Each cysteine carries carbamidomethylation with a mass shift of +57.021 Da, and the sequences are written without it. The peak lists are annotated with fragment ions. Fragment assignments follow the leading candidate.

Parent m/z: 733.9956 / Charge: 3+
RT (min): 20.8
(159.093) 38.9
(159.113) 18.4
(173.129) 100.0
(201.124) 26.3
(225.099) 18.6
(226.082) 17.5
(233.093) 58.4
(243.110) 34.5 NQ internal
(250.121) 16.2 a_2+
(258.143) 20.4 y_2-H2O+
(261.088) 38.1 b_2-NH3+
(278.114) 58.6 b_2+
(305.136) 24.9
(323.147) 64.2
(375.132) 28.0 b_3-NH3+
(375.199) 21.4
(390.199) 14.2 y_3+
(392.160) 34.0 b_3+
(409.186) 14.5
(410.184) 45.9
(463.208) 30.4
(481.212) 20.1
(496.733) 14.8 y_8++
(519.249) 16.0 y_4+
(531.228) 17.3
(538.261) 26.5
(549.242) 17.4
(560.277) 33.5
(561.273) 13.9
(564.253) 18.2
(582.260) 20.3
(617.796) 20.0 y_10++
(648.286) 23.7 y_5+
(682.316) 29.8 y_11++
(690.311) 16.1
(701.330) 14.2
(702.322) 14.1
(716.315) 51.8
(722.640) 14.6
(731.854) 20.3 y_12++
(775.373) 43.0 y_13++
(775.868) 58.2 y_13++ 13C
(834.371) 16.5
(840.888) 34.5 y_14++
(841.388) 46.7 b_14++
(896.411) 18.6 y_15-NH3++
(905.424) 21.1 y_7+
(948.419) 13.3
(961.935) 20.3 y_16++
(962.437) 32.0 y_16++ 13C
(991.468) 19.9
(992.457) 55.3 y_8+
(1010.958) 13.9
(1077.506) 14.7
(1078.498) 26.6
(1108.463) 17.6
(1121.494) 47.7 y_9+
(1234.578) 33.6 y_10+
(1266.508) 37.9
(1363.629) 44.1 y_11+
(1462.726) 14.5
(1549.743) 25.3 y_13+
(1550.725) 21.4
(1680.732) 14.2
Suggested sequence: YNNQMSVELESEKEENEK - firm, 99%
Calculated monoisotopic mass: 2198.9638 Da; Precursor error: +0.6 ppm; Matched intensity: 47%; Backbone bonds with an ion: 13 of 17; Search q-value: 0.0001; Order not fixed by the main ion series: Y1-N2, E12-K13, N16-K18

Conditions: The protease used was trypsin. Fragmentation was carried out by HCD.